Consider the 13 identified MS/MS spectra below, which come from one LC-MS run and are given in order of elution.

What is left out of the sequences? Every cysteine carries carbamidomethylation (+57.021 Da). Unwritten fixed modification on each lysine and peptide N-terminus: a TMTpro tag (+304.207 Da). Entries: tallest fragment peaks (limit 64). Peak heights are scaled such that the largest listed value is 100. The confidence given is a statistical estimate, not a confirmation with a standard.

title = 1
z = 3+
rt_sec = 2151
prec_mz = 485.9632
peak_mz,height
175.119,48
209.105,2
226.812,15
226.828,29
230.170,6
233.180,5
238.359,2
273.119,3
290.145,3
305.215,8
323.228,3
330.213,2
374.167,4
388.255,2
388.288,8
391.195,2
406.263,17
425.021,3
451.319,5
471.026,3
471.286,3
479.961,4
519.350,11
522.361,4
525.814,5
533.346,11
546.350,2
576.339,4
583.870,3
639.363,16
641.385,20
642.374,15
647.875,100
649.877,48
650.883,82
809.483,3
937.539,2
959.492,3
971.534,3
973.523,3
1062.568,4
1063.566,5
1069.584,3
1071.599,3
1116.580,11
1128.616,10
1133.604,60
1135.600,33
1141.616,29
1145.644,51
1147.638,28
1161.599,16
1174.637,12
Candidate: TLNKTDR - 0.99
PTMs: only the fixed ones
Peak identities: {"y(1)": 175.12, "y(2)-NH3": 273.12, "y(2)": 290.15, "whole tag": 305.22, "y(3)-NH3": 374.17, "y(3)": 391.20, "b(1)": 406.26, "precursor-H2O+++": 479.96, "b(2)": 519.35, "y(6)++": 525.81, "b(4)++": 533.35, "b(5)++": 583.87, "b(6)++": 641.39, "y(5)": 937.54}

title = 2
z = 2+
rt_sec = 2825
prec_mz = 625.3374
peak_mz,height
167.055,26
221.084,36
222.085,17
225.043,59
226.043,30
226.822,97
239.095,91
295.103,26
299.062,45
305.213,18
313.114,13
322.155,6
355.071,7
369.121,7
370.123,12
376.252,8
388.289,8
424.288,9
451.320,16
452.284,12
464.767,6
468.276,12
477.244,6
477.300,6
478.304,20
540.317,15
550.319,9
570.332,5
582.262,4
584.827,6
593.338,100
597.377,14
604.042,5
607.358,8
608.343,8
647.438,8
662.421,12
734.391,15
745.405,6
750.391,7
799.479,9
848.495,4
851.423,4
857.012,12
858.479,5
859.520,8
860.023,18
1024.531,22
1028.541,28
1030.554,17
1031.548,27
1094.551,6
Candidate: FPLHEM[Oxidation]R - 0.90
PTMs: oxidation on M6
Peak identities: {"whole tag": 305.21, "y(2)": 322.16, "a(1)": 424.29, "b(1)": 452.28, "b(5)++": 464.77, "precursor-CH4SO++": 593.34, "b(3)": 662.42, "y(6)-CH4SO": 734.39, "b(4)": 799.48}

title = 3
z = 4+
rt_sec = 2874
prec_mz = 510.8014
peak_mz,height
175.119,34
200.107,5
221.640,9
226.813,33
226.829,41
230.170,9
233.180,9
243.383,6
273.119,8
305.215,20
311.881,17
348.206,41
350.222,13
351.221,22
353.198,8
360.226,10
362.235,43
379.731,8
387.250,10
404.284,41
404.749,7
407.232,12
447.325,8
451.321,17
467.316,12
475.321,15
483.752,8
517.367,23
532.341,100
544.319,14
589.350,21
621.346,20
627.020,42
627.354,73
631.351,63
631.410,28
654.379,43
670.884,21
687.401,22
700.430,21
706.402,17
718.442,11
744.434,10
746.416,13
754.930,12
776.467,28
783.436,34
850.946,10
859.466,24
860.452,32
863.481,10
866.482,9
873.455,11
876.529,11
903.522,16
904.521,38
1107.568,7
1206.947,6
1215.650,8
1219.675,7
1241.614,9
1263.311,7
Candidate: GIGPAYEDKVARR - 0.99
PTMs: only the fixed ones
Peak identities: {"y(1)": 175.12, "whole tag": 305.22, "y(5)+++": 311.88, "y(6)+++": 350.22, "b(1)": 362.24, "a(2)": 447.33, "y(5)++": 467.32, "b(2)": 475.32, "b(3)": 532.34, "y(7)++": 589.35, "y(8)++": 670.88, "b(5)": 700.43, "y(9)++": 706.40, "DKVA internal": 718.44, "y(10)-NH3++": 746.42, "y(10)++": 754.93, "y(11)++": 783.44, "b(6)": 863.48, "b(8)": 1107.57}

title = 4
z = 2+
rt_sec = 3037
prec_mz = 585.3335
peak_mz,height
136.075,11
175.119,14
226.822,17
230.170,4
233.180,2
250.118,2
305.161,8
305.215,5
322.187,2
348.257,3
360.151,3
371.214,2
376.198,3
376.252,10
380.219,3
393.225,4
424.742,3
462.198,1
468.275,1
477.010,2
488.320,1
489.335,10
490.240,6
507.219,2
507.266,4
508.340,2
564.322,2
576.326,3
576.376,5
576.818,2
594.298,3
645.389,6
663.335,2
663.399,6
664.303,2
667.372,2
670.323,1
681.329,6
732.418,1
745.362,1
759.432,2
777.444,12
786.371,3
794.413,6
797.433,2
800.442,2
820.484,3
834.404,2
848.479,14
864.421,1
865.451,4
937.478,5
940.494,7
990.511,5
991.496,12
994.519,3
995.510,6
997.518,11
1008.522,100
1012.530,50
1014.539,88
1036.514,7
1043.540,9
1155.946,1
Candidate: ALSSNAFR - 0.99
PTMs: only the fixed ones
Peak identities: {"y(1)": 175.12, "y(2)-NH3": 305.16, "whole tag": 305.22, "y(2)": 322.19, "a(1)": 348.26, "SSNA internal": 360.15, "y(3)-NH3": 376.20, "b(1)": 376.25, "y(3)": 393.23, "b(2)": 489.34, "y(4)-NH3": 490.24, "y(4)": 507.27, "precursor-H2O++": 576.33, "precursor-NH3++": 576.82, "y(5)": 594.30, "b(4)-H2O": 645.39, "b(4)": 663.40, "y(6)-NH3": 664.30, "y(6)": 681.33, "b(5)-H2O": 759.43, "b(5)": 777.44, "y(7)": 794.41, "a(6)": 820.48, "b(6)": 848.48}

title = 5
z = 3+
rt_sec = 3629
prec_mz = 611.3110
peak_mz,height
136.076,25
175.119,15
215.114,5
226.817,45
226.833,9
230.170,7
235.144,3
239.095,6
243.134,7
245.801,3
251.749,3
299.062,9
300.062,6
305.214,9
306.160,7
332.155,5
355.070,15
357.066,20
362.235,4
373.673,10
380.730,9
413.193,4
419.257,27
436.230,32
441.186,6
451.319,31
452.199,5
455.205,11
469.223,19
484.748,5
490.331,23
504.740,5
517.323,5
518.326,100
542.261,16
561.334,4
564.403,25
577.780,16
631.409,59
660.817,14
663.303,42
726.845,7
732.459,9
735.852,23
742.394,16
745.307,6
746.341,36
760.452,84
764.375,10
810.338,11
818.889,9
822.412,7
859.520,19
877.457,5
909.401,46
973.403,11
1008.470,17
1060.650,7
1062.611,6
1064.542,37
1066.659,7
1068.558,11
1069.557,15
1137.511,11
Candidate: GGVLEVYM[Oxidation]GHYMR - 0.99
PTMs: oxidation on M8
Peak identities: {"imm(Y)": 136.08, "y(1)": 175.12, "LE internal": 243.13, "whole tag": 305.21, "y(2)": 306.16, "y(5)++": 332.16, "b(1)": 362.24, "b(2)": 419.26, "y(3)-NH3": 452.20, "y(3)": 469.22, "a(3)": 490.33, "b(3)": 518.33, "b(4)": 631.41, "y(5)": 663.30, "y(12)-H2O++": 726.85, "a(5)": 732.46, "y(12)++": 735.85, "y(6)-CH4SO": 746.34, "b(5)": 760.45, "y(6)": 810.34, "b(6)": 859.52, "y(7)-CH4SO": 909.40, "y(7)": 973.40, "y(8)-CH4SO": 1008.47, "y(9)-CH4SO": 1137.51}

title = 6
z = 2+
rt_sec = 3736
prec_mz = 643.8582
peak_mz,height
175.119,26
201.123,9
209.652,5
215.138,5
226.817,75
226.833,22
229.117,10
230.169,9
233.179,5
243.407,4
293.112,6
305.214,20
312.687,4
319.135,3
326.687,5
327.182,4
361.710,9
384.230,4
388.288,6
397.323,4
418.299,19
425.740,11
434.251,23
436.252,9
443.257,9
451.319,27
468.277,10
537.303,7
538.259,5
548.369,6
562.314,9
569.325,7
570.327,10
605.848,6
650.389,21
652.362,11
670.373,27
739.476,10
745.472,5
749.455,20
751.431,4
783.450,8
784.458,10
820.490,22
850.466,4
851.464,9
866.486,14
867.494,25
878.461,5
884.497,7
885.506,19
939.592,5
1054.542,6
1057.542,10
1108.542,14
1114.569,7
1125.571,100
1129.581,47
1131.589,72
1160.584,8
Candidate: MTLVAYER - 0.90
PTMs: only the fixed ones
Peak identities: {"y(1)": 175.12, "whole tag": 305.21, "b(1)": 436.25, "b(2)": 537.30, "y(4)": 538.26, "b(3)": 650.39, "b(4)": 749.46, "b(5)": 820.49, "y(7)": 851.46}

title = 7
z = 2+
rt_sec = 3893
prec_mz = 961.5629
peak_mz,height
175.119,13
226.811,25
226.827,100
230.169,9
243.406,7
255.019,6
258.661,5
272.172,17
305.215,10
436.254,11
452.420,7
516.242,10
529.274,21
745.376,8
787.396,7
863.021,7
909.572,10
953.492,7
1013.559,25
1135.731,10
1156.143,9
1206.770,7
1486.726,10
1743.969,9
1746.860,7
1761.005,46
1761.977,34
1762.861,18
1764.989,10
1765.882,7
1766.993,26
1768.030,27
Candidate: GKDLLALSPEDR - 0.90
PTMs: only the fixed ones
Peak identities: {"y(1)": 175.12, "whole tag": 305.22, "y(4)": 516.24, "y(7)": 787.40, "b(3)": 909.57, "y(9)": 1013.56, "b(5)": 1135.73, "b(6)": 1206.77}

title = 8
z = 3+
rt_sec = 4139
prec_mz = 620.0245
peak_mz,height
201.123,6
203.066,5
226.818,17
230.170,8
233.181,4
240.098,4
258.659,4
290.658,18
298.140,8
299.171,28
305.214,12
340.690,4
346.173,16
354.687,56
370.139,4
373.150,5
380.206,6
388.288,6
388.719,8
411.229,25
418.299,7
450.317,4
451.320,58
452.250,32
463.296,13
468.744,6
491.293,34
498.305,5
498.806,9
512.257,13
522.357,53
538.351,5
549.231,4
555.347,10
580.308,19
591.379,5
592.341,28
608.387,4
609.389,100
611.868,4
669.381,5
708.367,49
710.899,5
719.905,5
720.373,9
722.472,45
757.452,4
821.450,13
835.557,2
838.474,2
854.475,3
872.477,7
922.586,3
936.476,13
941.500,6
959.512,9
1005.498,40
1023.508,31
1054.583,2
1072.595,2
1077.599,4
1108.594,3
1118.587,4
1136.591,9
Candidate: M[Oxidation]QQLDSIISAK - 0.99
PTMs: oxidation on M1
Peak identities: {"SI internal": 201.12, "DS internal": 203.07, "whole tag": 305.21, "y(1)": 451.32, "b(1)": 452.25, "y(2)": 522.36, "b(2)": 580.31, "y(3)-H2O": 591.38, "y(3)": 609.39, "b(3)": 708.37, "y(4)": 722.47, "b(4)-CH4SO": 757.45, "b(4)": 821.45, "y(5)": 835.56, "b(5)-CH4SO": 872.48, "y(6)": 922.59, "b(5)": 936.48, "b(6)-CH4SO": 959.51, "b(6)-H2O": 1005.50, "b(6)": 1023.51, "b(7)-CH4SO": 1072.60, "a(7)": 1108.59, "b(7)-H2O": 1118.59, "b(7)": 1136.59}

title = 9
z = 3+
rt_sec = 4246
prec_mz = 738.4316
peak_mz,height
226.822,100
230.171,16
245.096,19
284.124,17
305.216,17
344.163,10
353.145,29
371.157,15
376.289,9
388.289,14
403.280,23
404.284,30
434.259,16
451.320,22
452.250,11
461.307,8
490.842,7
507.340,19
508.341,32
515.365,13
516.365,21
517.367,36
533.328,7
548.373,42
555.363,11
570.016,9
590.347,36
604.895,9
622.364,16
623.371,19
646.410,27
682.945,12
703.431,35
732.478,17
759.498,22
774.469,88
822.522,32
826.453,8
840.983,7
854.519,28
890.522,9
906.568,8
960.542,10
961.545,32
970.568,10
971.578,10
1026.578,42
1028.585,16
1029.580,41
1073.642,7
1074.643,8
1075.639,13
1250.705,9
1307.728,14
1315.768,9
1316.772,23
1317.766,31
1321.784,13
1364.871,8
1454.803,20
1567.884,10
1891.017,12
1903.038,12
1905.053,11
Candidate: EVLIFGGQEVETKR - 0.90
PTMs: only the fixed ones
Peak identities: {"whole tag": 305.22, "b(1)": 434.26, "b(2)": 533.33, "b(3)": 646.41, "b(4)": 759.50, "y(12)++": 840.98, "y(13)++": 890.52, "b(5)": 906.57, "y(8)": 1250.71, "y(9)": 1307.73, "y(10)": 1454.80, "y(11)": 1567.88}

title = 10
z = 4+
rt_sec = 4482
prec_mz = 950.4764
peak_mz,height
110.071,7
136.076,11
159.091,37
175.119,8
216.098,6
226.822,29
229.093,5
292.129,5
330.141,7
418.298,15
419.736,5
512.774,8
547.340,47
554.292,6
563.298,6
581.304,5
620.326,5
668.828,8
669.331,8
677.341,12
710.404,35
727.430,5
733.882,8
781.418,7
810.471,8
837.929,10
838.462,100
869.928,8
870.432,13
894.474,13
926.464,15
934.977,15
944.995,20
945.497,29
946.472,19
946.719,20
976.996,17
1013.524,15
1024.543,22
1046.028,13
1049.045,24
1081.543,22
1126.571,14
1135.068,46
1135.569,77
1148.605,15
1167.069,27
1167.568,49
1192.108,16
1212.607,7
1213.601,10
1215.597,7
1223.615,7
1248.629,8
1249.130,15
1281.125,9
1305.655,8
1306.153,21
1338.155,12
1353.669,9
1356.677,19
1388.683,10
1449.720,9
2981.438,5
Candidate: LEYQWTNNIGDAHTIGTRPDNGM[Oxidation]LSLGVSYR - 0.90
PTMs: oxidation on M23
Peak identities: {"imm(H)": 110.07, "imm(Y)": 136.08, "imm(W)": 159.09, "y(1)": 175.12, "TNN internal": 330.14, "b(1)": 418.30, "b(2)": 547.34, "y(5)-H2O": 563.30, "y(5)": 581.30, "b(3)": 710.40, "y(7)": 781.42, "a(4)": 810.47, "y(16)-CH4SO++": 837.93, "b(4)": 838.46, "y(16)++": 869.93, "y(16)++ iso1": 870.43, "y(17)-CH4SO++": 894.47, "y(17)++": 926.46, "y(18)-CH4SO++": 945.00, "y(18)-CH4SO++ iso1": 945.50, "y(18)++": 977.00, "b(5)": 1024.54, "y(10)-NH3": 1081.54, "y(22)-CH4SO++": 1135.07, "y(22)-CH4SO++ iso1": 1135.57, "y(11)-CH4SO": 1148.61, "y(22)++": 1167.07, "y(22)++ iso1": 1167.57, "y(11)": 1212.61, "y(23)++": 1223.62, "b(8)": 1353.67, "b(9)-NH3": 1449.72}

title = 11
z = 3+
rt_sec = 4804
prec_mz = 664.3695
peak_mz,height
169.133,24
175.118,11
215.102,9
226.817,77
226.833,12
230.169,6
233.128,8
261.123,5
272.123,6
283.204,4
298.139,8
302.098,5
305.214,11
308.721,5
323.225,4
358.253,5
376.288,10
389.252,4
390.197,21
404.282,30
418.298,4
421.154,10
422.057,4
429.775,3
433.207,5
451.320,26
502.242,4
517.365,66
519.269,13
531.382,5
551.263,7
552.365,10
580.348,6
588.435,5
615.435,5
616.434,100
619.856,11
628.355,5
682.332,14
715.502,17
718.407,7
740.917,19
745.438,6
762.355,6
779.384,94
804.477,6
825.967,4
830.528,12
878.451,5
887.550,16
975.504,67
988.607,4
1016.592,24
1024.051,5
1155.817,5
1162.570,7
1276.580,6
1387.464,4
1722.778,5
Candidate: VLVVDGEPVPYCLAR - 0.99
PTMs: only the fixed ones
Peak identities: {"y(1)": 175.12, "VD internal": 215.10, "PY-CO internal": 233.13, "PY internal": 261.12, "VDG internal": 272.12, "DGE internal": 302.10, "whole tag": 305.21, "a(1)": 376.29, "y(6)++": 390.20, "b(1)": 404.28, "PYC internal": 421.15, "y(4)-NH3": 502.24, "b(2)": 517.37, "y(4)": 519.27, "a(3)": 588.44, "b(3)": 616.43, "y(5)": 682.33, "b(4)": 715.50, "y(6)-NH3": 762.36, "y(6)": 779.38, "b(5)": 830.53, "y(7)": 878.45, "b(6)": 887.55, "y(8)": 975.50, "b(7)": 1016.59}

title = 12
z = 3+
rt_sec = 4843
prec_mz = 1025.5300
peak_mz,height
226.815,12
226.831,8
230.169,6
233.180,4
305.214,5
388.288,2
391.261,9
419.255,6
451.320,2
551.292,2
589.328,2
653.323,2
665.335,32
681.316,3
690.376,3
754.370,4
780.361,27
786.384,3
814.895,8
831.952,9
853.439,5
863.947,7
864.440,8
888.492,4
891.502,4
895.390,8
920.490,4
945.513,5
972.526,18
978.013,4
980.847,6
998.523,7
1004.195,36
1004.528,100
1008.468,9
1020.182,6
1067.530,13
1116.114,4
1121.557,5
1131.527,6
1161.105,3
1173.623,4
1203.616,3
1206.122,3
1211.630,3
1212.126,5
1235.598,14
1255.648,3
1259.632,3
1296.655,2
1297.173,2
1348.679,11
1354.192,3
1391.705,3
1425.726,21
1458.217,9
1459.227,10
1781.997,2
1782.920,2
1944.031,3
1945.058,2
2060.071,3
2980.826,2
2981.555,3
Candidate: NM[Oxidation]STYVDYKINLLDDNQFTR - 0.98
PTMs: oxidation on M2
Peak identities: {"whole tag": 305.21, "a(1)": 391.26, "b(1)": 419.26, "y(4)": 551.29, "b(3)-CH4SO": 589.33, "b(3)": 653.32, "y(5)": 665.34, "b(4)-CH4SO": 690.38, "b(4)": 754.37, "y(6)": 780.36, "b(5)-CH4SO": 853.44, "b(9)++": 863.95, "y(7)": 895.39, "b(10)++": 920.49, "y(13)++": 972.53, "precursor-CH4SO+++": 1004.20, "precursor-CH4SO+++ iso1": 1004.53, "y(8)": 1008.47, "b(7)-CH4SO": 1067.53, "y(9)": 1121.56, "b(7)": 1131.53, "y(16)++": 1161.11, "y(17)++": 1211.63, "y(17)++ iso1": 1212.13, "y(10)": 1235.60, "y(11)": 1348.68, "b(18)-NH3++": 1391.71, "y(13)": 1944.03}

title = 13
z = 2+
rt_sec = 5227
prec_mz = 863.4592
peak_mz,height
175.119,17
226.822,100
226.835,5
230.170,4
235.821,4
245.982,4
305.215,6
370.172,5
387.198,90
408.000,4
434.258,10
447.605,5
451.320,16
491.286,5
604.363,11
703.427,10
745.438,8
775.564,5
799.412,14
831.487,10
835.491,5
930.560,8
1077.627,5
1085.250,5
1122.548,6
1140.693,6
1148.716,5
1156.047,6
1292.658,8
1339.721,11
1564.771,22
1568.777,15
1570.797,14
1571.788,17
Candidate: EGIVQVFFDPDR - 0.99
PTMs: only the fixed ones
Peak identities: {"y(1)": 175.12, "whole tag": 305.22, "y(3)-NH3": 370.17, "y(3)": 387.20, "b(1)": 434.26, "b(2)": 491.29, "b(3)": 604.36, "b(4)": 703.43, "b(5)": 831.49, "b(6)": 930.56, "b(7)": 1077.63, "y(9)": 1122.55, "y(11)": 1292.66, "b(9)": 1339.72}

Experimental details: Cleaved with trypsin. The spectra were recorded on Orbitrap Fusion Lumos.